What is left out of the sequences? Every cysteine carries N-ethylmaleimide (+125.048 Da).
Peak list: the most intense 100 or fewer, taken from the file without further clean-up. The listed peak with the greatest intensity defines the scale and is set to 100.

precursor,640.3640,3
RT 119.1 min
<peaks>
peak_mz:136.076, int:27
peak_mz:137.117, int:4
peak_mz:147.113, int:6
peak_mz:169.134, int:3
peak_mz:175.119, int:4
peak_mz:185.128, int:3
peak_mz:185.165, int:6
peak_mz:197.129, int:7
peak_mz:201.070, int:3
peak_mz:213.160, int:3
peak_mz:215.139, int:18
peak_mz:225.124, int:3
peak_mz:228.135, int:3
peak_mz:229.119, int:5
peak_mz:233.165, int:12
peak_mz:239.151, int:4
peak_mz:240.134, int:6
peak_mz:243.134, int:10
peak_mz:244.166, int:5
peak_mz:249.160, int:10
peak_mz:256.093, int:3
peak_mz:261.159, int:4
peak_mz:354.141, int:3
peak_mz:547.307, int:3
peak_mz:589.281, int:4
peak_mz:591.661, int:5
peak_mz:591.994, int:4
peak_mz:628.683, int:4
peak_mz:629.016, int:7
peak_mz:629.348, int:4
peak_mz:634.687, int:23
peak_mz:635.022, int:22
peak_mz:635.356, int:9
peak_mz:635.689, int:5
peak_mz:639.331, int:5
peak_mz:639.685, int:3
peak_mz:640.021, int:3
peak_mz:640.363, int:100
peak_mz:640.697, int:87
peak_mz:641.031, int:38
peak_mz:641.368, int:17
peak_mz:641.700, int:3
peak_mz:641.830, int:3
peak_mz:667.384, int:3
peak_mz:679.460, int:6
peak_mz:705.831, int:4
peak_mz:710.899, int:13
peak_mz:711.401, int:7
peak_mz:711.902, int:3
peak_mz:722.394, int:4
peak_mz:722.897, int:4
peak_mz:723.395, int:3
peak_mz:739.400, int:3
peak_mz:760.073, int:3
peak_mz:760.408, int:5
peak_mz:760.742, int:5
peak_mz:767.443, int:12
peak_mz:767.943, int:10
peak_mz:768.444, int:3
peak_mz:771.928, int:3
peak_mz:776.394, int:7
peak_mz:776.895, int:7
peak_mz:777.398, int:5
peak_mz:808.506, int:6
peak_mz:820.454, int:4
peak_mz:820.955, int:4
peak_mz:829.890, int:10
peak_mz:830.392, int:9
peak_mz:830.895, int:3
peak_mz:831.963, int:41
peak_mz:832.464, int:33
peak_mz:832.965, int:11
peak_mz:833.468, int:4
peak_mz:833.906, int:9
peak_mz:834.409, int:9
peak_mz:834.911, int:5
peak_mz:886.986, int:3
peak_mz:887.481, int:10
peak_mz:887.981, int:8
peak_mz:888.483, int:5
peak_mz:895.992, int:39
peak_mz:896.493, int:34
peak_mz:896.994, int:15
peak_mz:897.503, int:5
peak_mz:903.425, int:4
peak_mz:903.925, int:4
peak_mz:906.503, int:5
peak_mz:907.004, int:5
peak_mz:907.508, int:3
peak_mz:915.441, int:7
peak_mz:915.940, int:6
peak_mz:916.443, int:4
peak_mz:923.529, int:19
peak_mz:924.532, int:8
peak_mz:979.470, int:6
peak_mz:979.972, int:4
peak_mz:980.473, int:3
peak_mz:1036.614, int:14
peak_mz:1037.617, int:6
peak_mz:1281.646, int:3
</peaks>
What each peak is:
- p^3, 640.36
- p^3 isotope, 640.70
- y14^2, 831.96
- y15^2, 895.99
- p^3 2nd isotope, 641.03
- y15^2 isotope, 896.49
- y14^2 isotope, 832.46
- p-NH3^3, 634.69
- p-NH3^3 isotope, 635.02
- p^3 3rd isotope, 641.37
- y15^2 2nd isotope, 896.99
- y12^2, 710.90
- y13^2, 767.44
- y14^2 2nd isotope, 832.97
- y15-NH3^2, 887.48
- y13^2 isotope, 767.94
- p-NH3^3 2nd isotope, 635.36
- y15-NH3^2 isotope, 887.98
- y12^2 isotope, 711.40
- b2-NH3, 240.13
- y15^2 3rd isotope, 897.50
- y15-NH3^2 2nd isotope, 888.48
- p-NH3^3 3rd isotope, 635.69
- y1, 175.12
- y14^2 3rd isotope, 833.47
- b2-H2O, 239.15
- y15-H2O^2, 886.99
- y11^2, 667.38
- y13^2 2nd isotope, 768.44
- y12^2 2nd isotope, 711.90
Best match: KQELSSVQVLESFIRR
Assignment confidence: confident
Close rivals: none
PTMs: none
Elemental formula: C84H143N25O26
Calculated mass: 1918.0636 Da
Precursor mass error: +3.4 ppm
Explained intensity: 59%
Backbone bonds with an ion: 6 of 15
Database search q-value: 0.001
Taxon: Drosophila melanogaster
Neutral mass: 1918.070 Da
Order not shown by the fragments: S6-R15

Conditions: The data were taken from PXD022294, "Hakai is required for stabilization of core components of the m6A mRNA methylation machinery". The biological source of the sample is Drosophila melanogaster. Recorded for this sample: strain: S2R+; material: cells; silac mix: Hakai knockdown (heavy) vs lacZ control knockdown (light), forward. Digested with trypsin. Instrument and fragmentation method: Q Exactive Plus, HCD.